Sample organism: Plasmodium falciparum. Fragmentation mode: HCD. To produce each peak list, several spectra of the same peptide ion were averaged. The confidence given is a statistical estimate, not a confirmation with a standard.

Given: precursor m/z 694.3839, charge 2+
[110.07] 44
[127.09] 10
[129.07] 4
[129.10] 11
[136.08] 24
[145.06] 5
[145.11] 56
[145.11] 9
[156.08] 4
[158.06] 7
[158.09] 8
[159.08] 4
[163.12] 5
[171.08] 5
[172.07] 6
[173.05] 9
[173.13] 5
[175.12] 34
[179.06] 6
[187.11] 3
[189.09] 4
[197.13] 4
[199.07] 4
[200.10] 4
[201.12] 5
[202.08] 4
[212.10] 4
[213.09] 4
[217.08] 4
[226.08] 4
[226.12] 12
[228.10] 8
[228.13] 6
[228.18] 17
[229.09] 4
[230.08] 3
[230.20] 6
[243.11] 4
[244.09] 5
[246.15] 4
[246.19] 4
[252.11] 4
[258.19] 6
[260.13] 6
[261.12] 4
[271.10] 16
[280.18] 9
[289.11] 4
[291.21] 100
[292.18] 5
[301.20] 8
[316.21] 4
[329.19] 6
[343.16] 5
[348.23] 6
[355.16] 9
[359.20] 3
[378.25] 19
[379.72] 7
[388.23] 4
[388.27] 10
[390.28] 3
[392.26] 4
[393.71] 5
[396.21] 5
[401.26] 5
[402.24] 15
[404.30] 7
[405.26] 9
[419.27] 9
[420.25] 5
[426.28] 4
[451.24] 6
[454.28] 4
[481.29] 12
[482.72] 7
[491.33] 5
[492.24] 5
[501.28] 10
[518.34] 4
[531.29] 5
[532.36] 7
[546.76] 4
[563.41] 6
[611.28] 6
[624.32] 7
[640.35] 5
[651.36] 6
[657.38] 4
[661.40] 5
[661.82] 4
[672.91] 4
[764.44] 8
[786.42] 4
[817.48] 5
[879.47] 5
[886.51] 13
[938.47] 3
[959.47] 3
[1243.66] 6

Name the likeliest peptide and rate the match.
[+144.1021]-HNIDLC[+57.0215]ISK[+144.1021]
Confidence: 0.99

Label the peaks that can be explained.
imm H	110.07
whole tag	145.11
y1+	291.21
internal NID	343.16
y2+	378.25
b2+	396.21
y3+	491.33
b4+	624.32
y4+	651.36
y5+	764.44
y6+	879.47

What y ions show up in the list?
y1, y2, y3, y4, y5 and y6.

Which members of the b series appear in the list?
b2 and b4.

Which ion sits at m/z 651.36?
That peak, m/z 651.36, is y4+: the last 4 residues (CISK), charge 1+.